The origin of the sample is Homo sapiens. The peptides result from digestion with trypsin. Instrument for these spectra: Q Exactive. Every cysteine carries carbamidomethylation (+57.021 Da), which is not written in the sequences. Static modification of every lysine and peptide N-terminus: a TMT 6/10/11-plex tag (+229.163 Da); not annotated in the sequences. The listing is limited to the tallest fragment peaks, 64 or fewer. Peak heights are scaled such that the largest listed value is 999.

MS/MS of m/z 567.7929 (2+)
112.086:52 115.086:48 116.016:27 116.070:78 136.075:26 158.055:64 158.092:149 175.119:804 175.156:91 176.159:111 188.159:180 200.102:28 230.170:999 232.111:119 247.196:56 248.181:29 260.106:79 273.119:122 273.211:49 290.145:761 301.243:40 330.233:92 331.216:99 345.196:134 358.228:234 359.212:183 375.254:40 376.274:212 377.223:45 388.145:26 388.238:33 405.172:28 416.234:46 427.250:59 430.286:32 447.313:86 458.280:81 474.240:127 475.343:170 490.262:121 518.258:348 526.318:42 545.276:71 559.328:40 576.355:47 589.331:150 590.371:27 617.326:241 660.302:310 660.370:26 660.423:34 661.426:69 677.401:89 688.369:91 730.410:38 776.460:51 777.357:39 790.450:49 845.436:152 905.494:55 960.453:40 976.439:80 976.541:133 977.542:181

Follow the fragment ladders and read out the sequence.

Converting the precursor at m/z 567.7929 (2+) to neutral mass gives 1133.571 Da.

Start at 19.018 (water plus a proton) and follow the y series from the C-terminus:
y1 175.119: +156.101 = R
y2 290.145: +115.026 = D
y3 405.172: +115.027 = D
y 777.357: +372.185 = unidentified residues
The last y ion falls 357.22 short of MH+, which corresponds to Q with the terminal +229.16

The b ions, taken from the N-terminus, build up from a proton (1.007):
b1 358.228: +357.221 = Q with the terminal +229.16
b2 518.258: +160.030 = C(+57.02)
b3 617.326: +99.068 = V
b4 730.410: +113.084 = L/I
b5 845.436: +115.026 = D
Delta (MH+ - H2O - last b): 271.13 = a mass that would fit D + R

The peptide QCVIDDR is the match, with a theoretical mass of 1133.570 Da. Caveat: nothing in these steps tells L from I.

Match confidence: confident
Peak assignments: 112.086 imm(R-NH3), 158.092 y1-NH3, 175.119 y1, 230.170 whole tag, 232.111 CV-CO internal, 260.106 CV internal, 273.119 y2-NH3, 290.145 y2, 330.233 a1, 358.228 b1, 388.145 y3-NH3, 405.172 y3, 490.262 a2, 518.258 b2, 589.331 a3, 617.326 b3, 730.410 b4, 777.357 y6, 845.436 b5